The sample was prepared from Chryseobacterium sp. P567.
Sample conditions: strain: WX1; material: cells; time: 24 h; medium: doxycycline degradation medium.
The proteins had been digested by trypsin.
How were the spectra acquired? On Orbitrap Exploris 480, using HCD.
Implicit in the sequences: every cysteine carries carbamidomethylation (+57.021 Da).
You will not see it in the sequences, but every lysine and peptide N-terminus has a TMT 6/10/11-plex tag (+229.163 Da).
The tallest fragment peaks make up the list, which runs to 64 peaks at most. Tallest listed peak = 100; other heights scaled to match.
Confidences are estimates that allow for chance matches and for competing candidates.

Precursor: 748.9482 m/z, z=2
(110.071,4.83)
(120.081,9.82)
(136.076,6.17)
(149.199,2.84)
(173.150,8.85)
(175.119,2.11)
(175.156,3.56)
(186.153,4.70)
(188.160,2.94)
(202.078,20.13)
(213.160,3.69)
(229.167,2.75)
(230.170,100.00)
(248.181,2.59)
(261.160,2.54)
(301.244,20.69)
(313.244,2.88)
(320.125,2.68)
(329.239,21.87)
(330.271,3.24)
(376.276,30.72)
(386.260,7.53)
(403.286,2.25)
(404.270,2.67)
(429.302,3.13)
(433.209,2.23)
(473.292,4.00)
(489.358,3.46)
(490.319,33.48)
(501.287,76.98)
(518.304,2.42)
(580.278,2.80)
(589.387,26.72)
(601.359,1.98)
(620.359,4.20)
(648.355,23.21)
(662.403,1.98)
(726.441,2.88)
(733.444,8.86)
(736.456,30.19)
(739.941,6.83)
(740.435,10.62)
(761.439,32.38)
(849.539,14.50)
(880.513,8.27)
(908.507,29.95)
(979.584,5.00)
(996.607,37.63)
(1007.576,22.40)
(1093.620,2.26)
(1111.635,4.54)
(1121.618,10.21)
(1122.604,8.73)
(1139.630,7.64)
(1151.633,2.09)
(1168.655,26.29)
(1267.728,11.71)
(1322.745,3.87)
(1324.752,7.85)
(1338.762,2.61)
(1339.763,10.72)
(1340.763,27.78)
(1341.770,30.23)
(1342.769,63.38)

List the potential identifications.
VGDFLFVNK - 99%

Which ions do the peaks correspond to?
- y_1, 376.276
- y_2, 490.319
- y_3, 589.387
- y_4, 736.456
- y_5, 849.539
- y_6, 996.607
- y_7, 1111.635
- y_8, 1168.655
- b_1, 329.239
- b_2, 386.260
- b_3, 501.287
- b_4, 648.355
- b_5, 761.439
- b_6, 908.507
- b_7, 1007.576
- b_8, 1121.618
- y_6-NH3, 979.584
- y_7-H2O, 1093.620
- y_8-NH3, 1151.633
- a_1, 301.244
- a_3, 473.292
- a_4, 620.359
- a_5, 733.444
- a_6, 880.513
- parent-H2O^2, 739.941
- parent-NH3^2, 740.435
- int FL, 261.160
- int GDF, 320.125
- int GDFL, 433.209
- F immonium, 120.081
- cleaved tag, 230.170

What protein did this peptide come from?
Signal peptidase I (AOB46_20105, A0A0N0ZSP3, Chryseobacterium indologenes), residues 201 to 209; it is shared, with other genes numbering 3.

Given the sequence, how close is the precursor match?
+0.9 ppm, based on a calculated m/z of 748.9475.

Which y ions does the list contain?
y1, y2, y3, y4, y5, y6, y7 and y8.